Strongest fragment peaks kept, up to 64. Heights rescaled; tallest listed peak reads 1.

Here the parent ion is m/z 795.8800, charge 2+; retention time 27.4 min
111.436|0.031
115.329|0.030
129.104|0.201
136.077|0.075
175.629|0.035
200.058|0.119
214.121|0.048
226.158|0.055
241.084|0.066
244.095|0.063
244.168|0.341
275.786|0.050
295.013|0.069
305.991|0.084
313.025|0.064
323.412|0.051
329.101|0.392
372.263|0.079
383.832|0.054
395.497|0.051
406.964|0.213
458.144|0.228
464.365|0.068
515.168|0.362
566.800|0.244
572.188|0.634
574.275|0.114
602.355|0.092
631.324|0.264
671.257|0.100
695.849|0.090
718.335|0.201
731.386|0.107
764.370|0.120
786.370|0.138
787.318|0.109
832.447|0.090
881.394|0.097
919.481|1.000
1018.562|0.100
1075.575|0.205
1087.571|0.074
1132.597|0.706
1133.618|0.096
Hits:
1. EAEEGGVSTETEKPK - 99%
Modifications: none
Chemical formula: C65H107N17O29
Precursor error: +2.1 ppm
Explained intensity: 48%
Cleavages seen: 10 of 14
From protein: WW domain-binding protein 4 (WBP4, O75554)
Location: 234-248
Neutral mass: 1589.745 Da
Fragment annotation:
919.48	y8
1132.60	y11
244.17	y2
631.32	y12++
566.80	y11++
1075.58	y10
129.10	y1-H2O
1018.56	y9
602.36	y5
832.45	y7
695.85	y13++
372.26	y3
244.10	int. EGG
226.16	y2-H2O
214.12	int. GGV

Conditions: Organism(s): Homo sapiens. Fragmented using HCD.